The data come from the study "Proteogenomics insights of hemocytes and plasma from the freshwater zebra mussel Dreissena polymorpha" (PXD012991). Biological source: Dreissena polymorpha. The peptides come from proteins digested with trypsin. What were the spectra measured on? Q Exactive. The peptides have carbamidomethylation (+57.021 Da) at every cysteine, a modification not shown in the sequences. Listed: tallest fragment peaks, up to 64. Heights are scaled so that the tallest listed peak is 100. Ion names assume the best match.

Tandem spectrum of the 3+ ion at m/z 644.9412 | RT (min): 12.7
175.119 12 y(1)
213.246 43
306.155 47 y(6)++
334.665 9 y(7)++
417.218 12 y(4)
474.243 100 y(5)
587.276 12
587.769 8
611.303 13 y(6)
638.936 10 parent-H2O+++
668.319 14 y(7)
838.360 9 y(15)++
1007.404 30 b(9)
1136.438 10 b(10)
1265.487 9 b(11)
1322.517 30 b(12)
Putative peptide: AGEAYREDDEEGHGGGQR
Assignment confidence: 90%
Calculated monoisotopic mass: 1931.7994 Da
Error: +1.2 ppm
Matched intensity: 83%
Order not shown by the fragments: A1-E3, A4-D9, G15-Q17